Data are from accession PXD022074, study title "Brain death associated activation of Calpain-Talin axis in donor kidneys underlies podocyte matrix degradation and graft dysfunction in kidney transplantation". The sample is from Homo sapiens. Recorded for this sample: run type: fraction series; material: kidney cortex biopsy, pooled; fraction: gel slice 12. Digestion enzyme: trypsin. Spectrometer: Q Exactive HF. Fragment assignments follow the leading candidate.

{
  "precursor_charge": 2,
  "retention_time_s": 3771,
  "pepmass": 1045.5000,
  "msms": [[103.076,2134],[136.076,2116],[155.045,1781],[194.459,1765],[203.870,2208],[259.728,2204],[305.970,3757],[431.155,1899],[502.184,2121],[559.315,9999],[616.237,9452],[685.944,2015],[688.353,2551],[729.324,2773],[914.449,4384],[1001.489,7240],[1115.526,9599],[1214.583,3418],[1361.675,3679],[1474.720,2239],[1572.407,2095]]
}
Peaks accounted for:
559.32: y5
688.35: y6
914.45: y8
1001.49: y9
1115.53: y10
1214.58: y11
1361.68: y12
1474.72: y13
431.16: b3
502.18: b4
616.24: b6
729.32: b7
Peptide: [+42.0106]-VC[+57.0215]EAGGLFVNSPEEPSLSR (prob. 90%)
Chemical formula: C89H140N24O32S; Monoisotopic mass: 2088.9786 Da; Bond coverage: 10 of 18; Source protein: Bifunctional epoxide hydrolase 2 (EPHX2, P34913); Residues: 422-440; Organism: Homo sapiens; Measured neutral mass: 2088.985 Da; Residues the ladder does not order: V1-E3, P12-E13, P15-R19